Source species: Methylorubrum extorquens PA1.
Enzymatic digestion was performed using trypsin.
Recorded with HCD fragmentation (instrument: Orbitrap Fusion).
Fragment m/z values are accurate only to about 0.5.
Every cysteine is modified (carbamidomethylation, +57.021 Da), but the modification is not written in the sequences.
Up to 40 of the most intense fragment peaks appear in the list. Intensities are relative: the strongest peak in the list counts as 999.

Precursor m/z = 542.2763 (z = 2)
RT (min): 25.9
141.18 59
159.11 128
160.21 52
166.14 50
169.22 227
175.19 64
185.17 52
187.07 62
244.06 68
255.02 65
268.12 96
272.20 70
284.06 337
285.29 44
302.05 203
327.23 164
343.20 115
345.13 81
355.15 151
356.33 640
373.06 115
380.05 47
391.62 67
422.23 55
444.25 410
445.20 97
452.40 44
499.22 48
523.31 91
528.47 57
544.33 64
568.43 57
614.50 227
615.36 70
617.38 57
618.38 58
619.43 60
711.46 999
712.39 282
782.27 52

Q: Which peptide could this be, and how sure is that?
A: EGDAPAVTAPR (99%)

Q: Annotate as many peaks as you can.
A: [(159.11, "a2"), (175.19, "y1"), (187.07, "b2"), (272.20, "y2"), (284.06, "b3-H2O"), (302.05, "b3"), (343.20, "y3"), (345.13, "a4"), (355.15, "b4-H2O"), (356.33, "y7++"), (373.06, "b4"), (444.25, "y4"), (445.20, "y4 isotope"), (523.31, "b6-H2O"), (614.50, "y6"), (615.36, "y6 isotope"), (711.46, "y7"), (712.39, "y7 isotope")]

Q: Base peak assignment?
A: m/z 711.46 = y7; the last 7 residues (PAVTAPR), charge 1+.

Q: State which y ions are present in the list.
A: y1, y2, y3, y4, y6 and y7.

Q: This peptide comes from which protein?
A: Uncharacterized protein (KEC54_03265, A0AAX3WIX1), residues 35 to 45 (shared; other genes: 1).

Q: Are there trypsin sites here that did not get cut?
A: No site was missed.